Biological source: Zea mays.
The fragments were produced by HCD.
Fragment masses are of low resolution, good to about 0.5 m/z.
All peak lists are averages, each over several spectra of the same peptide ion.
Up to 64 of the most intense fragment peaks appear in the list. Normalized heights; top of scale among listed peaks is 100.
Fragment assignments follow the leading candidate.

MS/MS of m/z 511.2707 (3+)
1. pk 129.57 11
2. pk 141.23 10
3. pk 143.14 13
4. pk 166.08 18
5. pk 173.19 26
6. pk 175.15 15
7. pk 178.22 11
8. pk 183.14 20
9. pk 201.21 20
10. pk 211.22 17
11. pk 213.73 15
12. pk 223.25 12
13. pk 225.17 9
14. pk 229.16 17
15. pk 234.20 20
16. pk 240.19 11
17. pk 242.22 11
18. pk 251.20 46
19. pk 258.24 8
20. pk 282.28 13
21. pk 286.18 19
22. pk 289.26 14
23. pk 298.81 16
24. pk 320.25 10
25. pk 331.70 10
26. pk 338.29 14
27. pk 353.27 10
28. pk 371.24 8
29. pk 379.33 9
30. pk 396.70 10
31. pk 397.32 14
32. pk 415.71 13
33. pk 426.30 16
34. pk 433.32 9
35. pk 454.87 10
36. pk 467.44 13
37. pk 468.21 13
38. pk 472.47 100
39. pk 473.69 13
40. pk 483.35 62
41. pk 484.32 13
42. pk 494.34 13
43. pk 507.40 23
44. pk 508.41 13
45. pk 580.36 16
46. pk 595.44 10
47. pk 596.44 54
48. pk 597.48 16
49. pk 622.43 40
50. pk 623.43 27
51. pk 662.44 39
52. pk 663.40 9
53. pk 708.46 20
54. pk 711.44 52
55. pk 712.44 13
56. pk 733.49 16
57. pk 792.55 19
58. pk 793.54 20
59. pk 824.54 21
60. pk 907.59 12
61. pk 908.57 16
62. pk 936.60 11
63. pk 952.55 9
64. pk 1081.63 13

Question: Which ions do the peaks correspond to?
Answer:
175.15 → y1
289.26 → y2
426.30 → y3
213.73 → y3++
483.35 → y4
242.22 → y4++
596.44 → y5
298.81 → y5++
711.44 → y6
824.54 → y7
952.55 → y8
1081.63 → y9
251.20 → b2
338.29 → b3
580.36 → b5
708.46 → b6
936.60 → b8
622.43 → b11++
320.25 → b3-H2O
433.32 → b4-H2O
223.25 → a2
484.32 → y4 iso1
597.48 → y5 iso1
712.44 → y6 iso1

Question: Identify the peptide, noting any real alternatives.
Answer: LHSIEQLDLGHNR [0.99]

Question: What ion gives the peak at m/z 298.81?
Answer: m/z 298.81, ion y5++, the last 5 residues (LGHNR), charge 2+.

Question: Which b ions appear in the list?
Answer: b2, b3, b5, b6, b8 and b11.

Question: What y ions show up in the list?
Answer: y1, y2, y3, y4, y5, y6, y7, y8 and y9.